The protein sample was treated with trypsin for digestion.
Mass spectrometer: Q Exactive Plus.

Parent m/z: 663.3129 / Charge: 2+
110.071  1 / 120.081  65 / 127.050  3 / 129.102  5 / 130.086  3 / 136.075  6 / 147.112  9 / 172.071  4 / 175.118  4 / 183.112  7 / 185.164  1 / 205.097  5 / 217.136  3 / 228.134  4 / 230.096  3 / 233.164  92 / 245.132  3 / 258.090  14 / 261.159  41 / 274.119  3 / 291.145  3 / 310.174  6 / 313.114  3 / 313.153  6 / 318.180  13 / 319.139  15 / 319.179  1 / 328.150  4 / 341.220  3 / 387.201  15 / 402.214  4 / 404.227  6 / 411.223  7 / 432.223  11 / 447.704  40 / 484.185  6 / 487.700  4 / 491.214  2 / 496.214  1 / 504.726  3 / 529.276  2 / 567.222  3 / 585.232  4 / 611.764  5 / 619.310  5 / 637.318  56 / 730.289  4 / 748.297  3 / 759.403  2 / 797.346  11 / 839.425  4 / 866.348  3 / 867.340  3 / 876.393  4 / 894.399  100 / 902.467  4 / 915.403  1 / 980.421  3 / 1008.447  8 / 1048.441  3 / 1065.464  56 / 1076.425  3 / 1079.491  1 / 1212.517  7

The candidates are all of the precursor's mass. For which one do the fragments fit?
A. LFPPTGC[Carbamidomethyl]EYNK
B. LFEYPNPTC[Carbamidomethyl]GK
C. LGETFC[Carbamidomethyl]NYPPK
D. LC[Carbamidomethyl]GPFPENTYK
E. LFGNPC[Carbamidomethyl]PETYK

Answer: E
b and y ions matched: 4 for A, 4 for B, 3 for C, 6 for D and 15 for E.

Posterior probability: 0.99
Interpreted peaks:
ion	m/z
y7	894.399
a2	233.164
immonium F	120.081
y5	637.318
y9	1065.464
b2	261.159
y7(2+)	447.704
internal FGN	319.139
internal PC[Carbamidomethyl]	258.090
b3	318.180
b4	432.223
y6	797.346
y1	147.112
y8	1008.447
y3	411.223
a4	404.227
y2	310.174
immonium Y	136.075
internal PC[Carbamidomethyl]PE	484.185
y1-H2O	129.102
y5-H2O	619.310
internal FG	205.097
internal PET	328.150
internal GN	172.071
y7-H2O	876.393
internal PC[Carbamidomethyl]PET	585.232
internal PC[Carbamidomethyl]-CO	230.096
internal PC[Carbamidomethyl]PETY	748.297
y1-NH3	130.086
y9-NH3	1048.441
y8(2+)	504.726
b5	529.276
internal PETY	491.214
b8	915.403
y8-NH3(2+)	496.214